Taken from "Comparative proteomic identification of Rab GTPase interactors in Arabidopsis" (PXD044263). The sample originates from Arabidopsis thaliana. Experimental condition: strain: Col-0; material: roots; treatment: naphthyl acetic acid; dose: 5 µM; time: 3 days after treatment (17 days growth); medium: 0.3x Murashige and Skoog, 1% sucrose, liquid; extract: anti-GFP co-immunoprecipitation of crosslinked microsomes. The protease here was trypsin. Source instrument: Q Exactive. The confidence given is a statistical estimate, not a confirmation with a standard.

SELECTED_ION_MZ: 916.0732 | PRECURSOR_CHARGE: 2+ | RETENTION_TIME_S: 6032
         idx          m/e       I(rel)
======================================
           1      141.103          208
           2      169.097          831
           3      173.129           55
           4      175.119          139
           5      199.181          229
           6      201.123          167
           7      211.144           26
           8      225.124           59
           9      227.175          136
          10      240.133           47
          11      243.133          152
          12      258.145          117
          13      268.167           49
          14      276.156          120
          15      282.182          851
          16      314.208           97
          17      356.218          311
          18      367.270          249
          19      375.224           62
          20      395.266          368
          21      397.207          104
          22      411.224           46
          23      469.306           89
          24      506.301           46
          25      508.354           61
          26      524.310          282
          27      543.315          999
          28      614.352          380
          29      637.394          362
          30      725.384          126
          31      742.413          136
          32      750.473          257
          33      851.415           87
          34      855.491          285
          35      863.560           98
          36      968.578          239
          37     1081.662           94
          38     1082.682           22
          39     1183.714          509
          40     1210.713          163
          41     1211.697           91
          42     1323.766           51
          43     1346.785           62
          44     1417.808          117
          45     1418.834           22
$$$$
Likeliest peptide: LIPALIELLLQAPAVEK, secure, 99%
PTMs: none
Theoretical neutral mass: 1830.1230 Da
Bonds covered: 12 of 16
Order taken from the database: P3-A4, P13-A14, E16-K17
Explained peaks: 276.156 is y2; 375.224 is y3; 543.315 is y5; 614.352 is y6; 742.413 is y7; 855.491 is y8; 968.578 is y9; 1081.662 is y10; 1210.713 is y11; 227.175 is b2; 395.266 is b4; 508.354 is b5; 750.473 is b7; 863.560 is b8; 258.145 is y2-H2O; 725.384 is y7-NH3; 199.181 is a2; 367.270 is a4; 141.103 is internal PA-CO; 169.097 is internal PA; 211.144 is internal IP; 225.124 is internal IE-H2O; 240.133 is internal APA; 243.133 is internal IE; 268.167 is internal PAV; 282.182 is internal IPA; 356.218 is internal LIE; 397.207 is internal PAVE; 469.306 is internal LIEL; 524.310 is internal PALIE; 637.394 is internal PALIEL